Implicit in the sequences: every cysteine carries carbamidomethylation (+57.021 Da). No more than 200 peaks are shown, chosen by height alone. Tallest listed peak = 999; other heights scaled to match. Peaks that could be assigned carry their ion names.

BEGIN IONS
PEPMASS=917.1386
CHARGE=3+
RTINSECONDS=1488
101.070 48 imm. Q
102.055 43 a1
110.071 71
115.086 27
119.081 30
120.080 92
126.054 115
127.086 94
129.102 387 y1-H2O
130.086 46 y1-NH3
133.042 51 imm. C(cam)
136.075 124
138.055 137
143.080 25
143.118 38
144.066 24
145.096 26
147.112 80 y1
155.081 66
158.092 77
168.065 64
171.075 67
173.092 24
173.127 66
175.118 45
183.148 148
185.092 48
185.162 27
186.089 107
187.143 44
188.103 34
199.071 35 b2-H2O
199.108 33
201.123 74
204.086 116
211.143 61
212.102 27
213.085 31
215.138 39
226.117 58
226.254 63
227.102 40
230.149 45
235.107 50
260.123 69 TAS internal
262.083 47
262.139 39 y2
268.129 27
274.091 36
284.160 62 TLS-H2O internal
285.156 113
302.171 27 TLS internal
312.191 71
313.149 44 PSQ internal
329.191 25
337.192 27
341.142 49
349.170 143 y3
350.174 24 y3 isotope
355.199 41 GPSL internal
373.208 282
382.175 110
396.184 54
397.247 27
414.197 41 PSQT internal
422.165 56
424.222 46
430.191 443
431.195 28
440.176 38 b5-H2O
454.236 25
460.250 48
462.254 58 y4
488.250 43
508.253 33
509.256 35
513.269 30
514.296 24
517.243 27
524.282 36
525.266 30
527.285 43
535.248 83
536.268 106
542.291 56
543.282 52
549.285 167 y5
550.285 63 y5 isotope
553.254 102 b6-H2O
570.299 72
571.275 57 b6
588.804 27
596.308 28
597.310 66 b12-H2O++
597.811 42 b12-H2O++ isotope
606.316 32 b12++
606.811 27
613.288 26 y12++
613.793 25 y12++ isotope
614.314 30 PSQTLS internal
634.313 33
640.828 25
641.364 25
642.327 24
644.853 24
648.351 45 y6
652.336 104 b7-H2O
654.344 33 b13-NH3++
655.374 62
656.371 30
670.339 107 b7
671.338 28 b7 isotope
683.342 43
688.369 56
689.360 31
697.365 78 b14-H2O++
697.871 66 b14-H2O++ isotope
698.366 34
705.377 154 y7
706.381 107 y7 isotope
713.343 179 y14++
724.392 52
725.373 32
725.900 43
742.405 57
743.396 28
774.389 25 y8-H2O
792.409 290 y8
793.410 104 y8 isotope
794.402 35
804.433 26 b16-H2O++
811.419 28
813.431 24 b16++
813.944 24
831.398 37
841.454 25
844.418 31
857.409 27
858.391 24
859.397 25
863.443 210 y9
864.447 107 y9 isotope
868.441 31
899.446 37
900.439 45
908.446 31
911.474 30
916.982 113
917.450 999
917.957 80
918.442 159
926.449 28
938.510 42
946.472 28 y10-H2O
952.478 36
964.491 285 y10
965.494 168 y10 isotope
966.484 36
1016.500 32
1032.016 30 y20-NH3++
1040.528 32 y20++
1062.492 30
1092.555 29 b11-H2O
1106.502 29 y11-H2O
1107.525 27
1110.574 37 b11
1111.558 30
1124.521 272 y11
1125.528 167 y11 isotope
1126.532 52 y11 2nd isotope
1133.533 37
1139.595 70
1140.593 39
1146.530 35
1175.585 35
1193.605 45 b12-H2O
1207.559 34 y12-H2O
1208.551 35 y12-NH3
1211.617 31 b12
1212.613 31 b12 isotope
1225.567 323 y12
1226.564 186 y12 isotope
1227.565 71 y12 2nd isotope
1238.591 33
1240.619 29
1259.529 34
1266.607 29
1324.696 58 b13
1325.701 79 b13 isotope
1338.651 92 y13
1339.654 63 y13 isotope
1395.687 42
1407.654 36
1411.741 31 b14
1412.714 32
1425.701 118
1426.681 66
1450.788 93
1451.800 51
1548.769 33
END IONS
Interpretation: ESGPSLVKPSQTLSLTCTASGVSLSDK
Confidence in the match: almost certain
Next best: none found
Theoretical neutral mass: 2748.3851 Da
Intensity explained: 42%
Backbone bonds with an ion: 18 of 26
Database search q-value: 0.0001

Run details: The digesting enzyme was trypsin. Source instrument: Orbitrap Exploris 480.